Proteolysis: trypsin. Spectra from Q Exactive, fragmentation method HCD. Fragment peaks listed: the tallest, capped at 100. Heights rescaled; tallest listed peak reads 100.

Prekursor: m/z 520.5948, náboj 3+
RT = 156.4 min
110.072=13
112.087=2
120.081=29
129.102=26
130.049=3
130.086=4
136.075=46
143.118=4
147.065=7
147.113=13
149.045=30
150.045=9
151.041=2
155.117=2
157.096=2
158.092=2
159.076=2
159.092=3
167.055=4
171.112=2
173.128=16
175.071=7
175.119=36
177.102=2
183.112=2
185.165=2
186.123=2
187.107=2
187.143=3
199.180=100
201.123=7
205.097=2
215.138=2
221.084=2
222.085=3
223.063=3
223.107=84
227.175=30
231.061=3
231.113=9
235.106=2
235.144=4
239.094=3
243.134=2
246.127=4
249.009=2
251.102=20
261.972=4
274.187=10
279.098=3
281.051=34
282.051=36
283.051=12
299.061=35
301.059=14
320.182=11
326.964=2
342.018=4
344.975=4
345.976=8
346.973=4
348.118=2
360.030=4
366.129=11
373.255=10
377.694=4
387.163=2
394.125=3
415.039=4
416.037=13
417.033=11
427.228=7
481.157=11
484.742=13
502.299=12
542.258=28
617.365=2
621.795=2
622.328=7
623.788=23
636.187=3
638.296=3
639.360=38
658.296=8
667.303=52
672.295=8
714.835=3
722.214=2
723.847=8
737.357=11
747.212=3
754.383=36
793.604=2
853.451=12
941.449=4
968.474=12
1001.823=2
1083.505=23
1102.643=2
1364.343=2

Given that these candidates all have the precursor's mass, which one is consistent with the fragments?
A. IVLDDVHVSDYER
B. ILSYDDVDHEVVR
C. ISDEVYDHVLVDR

B, ILSYDDVDHEVVR.

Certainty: very high
Peak labels:
* 110.072 = H immonium
* 112.087 = R-NH3 immonium
* 136.075 = Y immonium
* 158.092 = y1-NH3
* 173.128 = LS-CO internal
* 175.119 = y1
* 183.112 = LS-H2O internal
* 199.180 = a2
* 201.123 = LS internal
* 223.107 = SY-CO internal
* 227.175 = b2
* 231.061 = DD internal
* 251.102 = SY internal
* 274.187 = y2
* 279.098 = YD internal
* 320.182 = y5++
* 348.118 = SYD-H2O internal
* 366.129 = SYD internal
* 373.255 = y3
* 377.694 = y6++
* 394.125 = YDD internal
* 427.228 = y7++
* 481.157 = SYDD internal
* 484.742 = y8++
* 502.299 = y4
* 542.258 = y9++
* 622.328 = y5-NH3
* 623.788 = y10++
* 639.360 = y5
* 658.296 = y11-H2O++
* 667.303 = y11++
* 714.835 = y12-H2O++
* 723.847 = y12++
* 737.357 = y6-NH3
* 754.383 = y6
* 853.451 = y7
* 968.474 = y8
* 1083.505 = y9